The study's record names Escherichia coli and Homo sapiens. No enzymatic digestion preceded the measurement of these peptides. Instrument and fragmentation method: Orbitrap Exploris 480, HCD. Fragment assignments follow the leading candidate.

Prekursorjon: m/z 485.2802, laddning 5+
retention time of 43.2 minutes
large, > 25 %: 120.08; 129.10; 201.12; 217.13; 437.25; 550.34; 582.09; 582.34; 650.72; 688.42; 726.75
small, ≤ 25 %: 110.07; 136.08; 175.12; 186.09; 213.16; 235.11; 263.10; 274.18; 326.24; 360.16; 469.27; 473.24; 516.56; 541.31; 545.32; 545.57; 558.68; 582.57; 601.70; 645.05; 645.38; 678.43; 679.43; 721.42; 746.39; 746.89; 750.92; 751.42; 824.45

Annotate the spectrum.
immonium F at 120.08, immonium Y at 136.08, y(1) at 175.12, a(2) at 217.13, int(FD-CO) at 235.11, int(FD) at 263.10, b(3) at 360.16, y(3) at 437.25, b(4) at 473.24, y(4) at 550.34, y(13) 3+ at 558.68, y(14) 3+ at 601.70, y(15) 3+ at 650.72, y(5) at 678.43, y(16) 3+ at 688.42, y(17) 3+ at 726.75

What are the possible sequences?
{"PFDLFENRKKKNNIKLYVR": "99%"}

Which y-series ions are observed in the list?
y1, y3, y4, y5, y13, y14, y15, y16 and y17.

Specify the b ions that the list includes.
b3 and b4.